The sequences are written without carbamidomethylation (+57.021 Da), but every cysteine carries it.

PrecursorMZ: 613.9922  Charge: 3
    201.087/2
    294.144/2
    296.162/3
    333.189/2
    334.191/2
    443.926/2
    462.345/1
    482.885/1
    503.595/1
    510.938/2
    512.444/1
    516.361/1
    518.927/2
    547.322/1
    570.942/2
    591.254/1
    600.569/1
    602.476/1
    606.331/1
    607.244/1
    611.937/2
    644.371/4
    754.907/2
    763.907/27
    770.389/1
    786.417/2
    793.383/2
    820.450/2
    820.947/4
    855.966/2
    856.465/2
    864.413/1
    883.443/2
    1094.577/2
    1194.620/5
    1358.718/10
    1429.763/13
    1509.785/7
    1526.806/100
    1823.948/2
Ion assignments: [(333.19, "y2 +WK"), (547.32, "y4 +LT"), (644.37, "y5 +P"), (606.33, "y10++"), (1358.72, "y11 +F"), (1429.76, "y12 +A"), (1526.81, "y13 +P"), (763.91, "y13++"), (820.45, "y14++ +L"), (855.97, "y15++ +A"), (201.09, "b2 +EA"), (1194.62, "y10-NH3"), (1509.79, "y13-NH3"), (754.91, "y13-H2O++"), (296.16, "b3-H2O"), (856.47, "y15++ iso1")]
Best hit: EALPAFRPEANPLTWK
Estimated confidence: 99%
Mods: none
Formula: C86H130N22O23
Calculated mass: 1838.9679 Da
Error: -7.1 ppm
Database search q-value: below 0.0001
Protein: Alpha-aminoadipic semialdehyde synthase, mitochondrial (AASS, Q9UDR5)
Protein positions: 746-761
Protein's organism: Homo sapiens
Precursor neutral mass: 1838.955 Da
Order not fixed by the main ion series: R7-N11, L13-T14, W15-K16

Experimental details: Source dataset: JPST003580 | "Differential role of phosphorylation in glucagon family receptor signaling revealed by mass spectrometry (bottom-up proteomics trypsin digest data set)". Sample source (organism): Homo sapiens. Sample conditions: strain: FreeStyle 293-F; material: cells; treatment: glucagon (1-29); dose: 1 µM; time: 10 min. Digestion of the proteins employed trypsin.